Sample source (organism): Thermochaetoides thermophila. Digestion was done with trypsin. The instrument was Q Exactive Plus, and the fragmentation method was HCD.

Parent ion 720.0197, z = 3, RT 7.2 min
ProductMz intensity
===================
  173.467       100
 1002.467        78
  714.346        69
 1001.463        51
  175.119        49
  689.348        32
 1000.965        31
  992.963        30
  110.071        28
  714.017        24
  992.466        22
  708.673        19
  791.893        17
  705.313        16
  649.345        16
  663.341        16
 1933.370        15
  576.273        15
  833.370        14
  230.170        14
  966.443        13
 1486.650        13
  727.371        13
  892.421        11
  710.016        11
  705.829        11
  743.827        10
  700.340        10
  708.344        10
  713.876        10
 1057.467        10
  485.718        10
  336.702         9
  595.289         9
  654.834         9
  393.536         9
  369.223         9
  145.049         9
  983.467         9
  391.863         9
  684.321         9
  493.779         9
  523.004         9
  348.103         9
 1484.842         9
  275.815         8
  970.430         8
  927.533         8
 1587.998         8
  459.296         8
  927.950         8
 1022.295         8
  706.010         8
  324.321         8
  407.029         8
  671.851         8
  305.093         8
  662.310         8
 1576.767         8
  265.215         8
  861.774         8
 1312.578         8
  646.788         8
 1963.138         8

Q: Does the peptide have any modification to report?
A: Yes, it has a TMT 6/10/11-plex tag on the N-terminus.

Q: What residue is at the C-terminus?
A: That is arginine (R).

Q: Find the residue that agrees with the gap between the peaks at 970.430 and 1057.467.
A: The spacing comes out at 87.037. That corresponds to serine (S), residue mass 87.032.

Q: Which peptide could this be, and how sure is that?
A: (tmt)-SAQRPGTSSSHQESNAER
Conf.: confident

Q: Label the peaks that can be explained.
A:
| m/z | ion |
|---|---|
| 175.119 | y(1) |
| 576.273 | y(5) |
| 705.313 | y(6) |
| 833.370 | y(7) |
| 970.430 | y(8) |
| 485.718 | y(8)++ |
| 1057.467 | y(9) |
| 1486.650 | y(14) |
| 743.827 | y(14)++ |
| 336.702 | b(4)++ |
| 927.533 | b(7) |
| 663.341 | b(11)++ |
| 727.371 | b(12)++ |
| 791.893 | b(13)++ |
| 892.421 | b(15)++ |
| 927.950 | b(16)++ |
| 992.466 | b(17)++ |
| 654.834 | b(11)-NH3++ |
| 983.467 | b(17)-H2O++ |
| 714.017 | prec-H2O+++ |
| 714.346 | prec-NH3+++ |
| 110.071 | imm H |
| 230.170 | tag ion |
| 992.963 | b(17)++ isotope |

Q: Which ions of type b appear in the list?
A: b4, b7, b11, b12, b13, b15, b16 and b17.

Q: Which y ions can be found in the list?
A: y1, y5, y6, y7, y8, y9 and y14.

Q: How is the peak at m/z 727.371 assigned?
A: At m/z 727.371 the ion is b(12)++, which denotes the first 12 residues (SAQRPGTSSSHQ), charge 2+.

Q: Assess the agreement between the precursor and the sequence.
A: The calculated value is m/z 720.0193, and the resulting error is +0.5 ppm.